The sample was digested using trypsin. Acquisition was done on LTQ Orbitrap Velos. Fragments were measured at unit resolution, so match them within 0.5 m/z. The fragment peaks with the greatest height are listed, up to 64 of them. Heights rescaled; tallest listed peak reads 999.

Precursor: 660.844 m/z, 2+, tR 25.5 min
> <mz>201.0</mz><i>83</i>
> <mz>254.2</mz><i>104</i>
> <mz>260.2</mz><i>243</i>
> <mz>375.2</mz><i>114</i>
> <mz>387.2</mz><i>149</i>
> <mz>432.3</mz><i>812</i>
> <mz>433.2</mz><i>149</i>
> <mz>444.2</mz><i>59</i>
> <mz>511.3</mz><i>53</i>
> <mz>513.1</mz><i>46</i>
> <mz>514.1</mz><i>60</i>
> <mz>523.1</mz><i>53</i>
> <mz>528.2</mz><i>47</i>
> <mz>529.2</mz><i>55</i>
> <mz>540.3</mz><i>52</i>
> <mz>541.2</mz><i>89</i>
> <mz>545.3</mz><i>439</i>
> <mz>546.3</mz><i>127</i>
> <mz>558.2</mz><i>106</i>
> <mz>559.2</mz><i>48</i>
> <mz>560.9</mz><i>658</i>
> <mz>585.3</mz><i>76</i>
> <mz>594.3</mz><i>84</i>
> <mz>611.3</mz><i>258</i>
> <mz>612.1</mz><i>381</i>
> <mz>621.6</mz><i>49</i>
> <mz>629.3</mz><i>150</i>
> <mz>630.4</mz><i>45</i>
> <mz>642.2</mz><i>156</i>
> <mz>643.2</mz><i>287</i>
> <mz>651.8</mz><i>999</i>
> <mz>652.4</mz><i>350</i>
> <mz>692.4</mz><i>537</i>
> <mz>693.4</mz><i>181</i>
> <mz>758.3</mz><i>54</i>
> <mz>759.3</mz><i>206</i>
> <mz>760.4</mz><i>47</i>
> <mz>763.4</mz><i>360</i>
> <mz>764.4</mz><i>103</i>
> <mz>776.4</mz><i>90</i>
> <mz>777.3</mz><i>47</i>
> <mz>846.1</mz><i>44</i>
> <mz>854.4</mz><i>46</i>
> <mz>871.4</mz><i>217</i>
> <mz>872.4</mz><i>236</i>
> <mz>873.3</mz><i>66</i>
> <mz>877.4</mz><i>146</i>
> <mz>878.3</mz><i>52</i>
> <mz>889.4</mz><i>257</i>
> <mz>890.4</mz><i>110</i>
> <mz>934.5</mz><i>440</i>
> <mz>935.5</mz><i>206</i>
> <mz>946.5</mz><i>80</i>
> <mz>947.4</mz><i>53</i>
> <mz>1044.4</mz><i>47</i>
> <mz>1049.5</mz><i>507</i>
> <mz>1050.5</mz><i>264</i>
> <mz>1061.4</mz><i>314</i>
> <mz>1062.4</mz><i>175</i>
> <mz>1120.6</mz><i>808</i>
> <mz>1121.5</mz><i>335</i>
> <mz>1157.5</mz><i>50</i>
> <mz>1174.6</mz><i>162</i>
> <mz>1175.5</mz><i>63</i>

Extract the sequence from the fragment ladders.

For the precursor at m/z 660.844 in charge state 2+, the neutral mass is 1319.673 Da.

y-ion ladder, read starting at the C-terminus, from H2O plus a proton (19.018):
y2 260.2: +241.2 = a gap that may be K/Q + L/I (this step gives no order)
y3 375.2: +115.0 = D
y4 432.3: +57.1 = G
y5 545.3: +113.0 = L/I
y6 692.4: +147.1 = F
y7 763.4: +71.0 = A
y8 877.4: +114.0 = N
y9 934.5: +57.1 = G
y10 1049.5: +115.0 = D
y11 1120.6: +71.1 = A
Remainder from the last y ion to MH+: 200.1 = a gap that may be A + E, or C + P, or L/I + S, or T + V (this step gives no order)

b ladder from the N-terminus, baseline proton = 1.007:
b2 201.0: +200.0 = a gap that may be A + E, or C + P, or L/I + S, or T + V (this step gives no order)
b ion 387.2: +186.2 = a gap that may be W, or A + D, or E + G, or S + V (this step gives no order)
b ion 444.2: +57.0 = G
b ion 558.2: +114.0 = N
b ion 629.3: +71.1 = A
b ion 776.4: +147.1 = F
b ion 889.4: +113.0 = L/I
b ion 946.5: +57.1 = G
b ion 1061.4: +114.9 = D
b ion 1174.6: +113.2 = L/I
Taking water and the last b ion from MH+ leaves 128.1 = K/Q

Putting the steps together: {200.0}ADGNAFLGDL(K/Q). This is not a full sequence. Leu and Ile weigh the same, so both are written L.

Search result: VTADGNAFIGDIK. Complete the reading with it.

- VT: calculated 200.116, observed 200.0
Its calculated mass is 1319.672 Da, and the precursor gives 1319.673.

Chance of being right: 99%
What each peak is: 260.2: y2; 375.2: y3; 432.3: y4; 545.3: y5; 692.4: y6; 763.4: y7; 877.4: y8; 934.5: y9; 1049.5: y10; 1120.6: y11; 560.9: y11++; 201.0: b2; 387.2: b4; 444.2: b5; 558.2: b6; 629.3: b7; 776.4: b8; 889.4: b9; 946.5: b10; 1061.4: b11; 1174.6: b12; 528.2: y5-NH3; 254.2: b3-H2O; 540.3: b6-H2O; 541.2: b6-NH3; 758.3: b8-H2O; 759.3: b8-NH3; 871.4: b9-H2O; 872.4: b9-NH3; 1044.4: b11-NH3; 1157.5: b12-NH3; 611.3: b7-H2O or y12++; 651.8: prec-H2O++; 433.2: y4 13C; 546.3: y5 13C; 559.2: b6 13C; 630.4: b7 13C; 693.4: y6 13C; 760.4: b8-NH3 13C; 764.4: y7 13C; 777.3: b8 13C; 873.3: b9-NH3 13C; 878.3: y8 13C; 890.4: b9 13C; 935.5: y9 13C; 947.4: b10 13C; 1050.5: y10 13C; 1062.4: b11 13C; 1121.5: y11 13C; 1175.5: b12 13C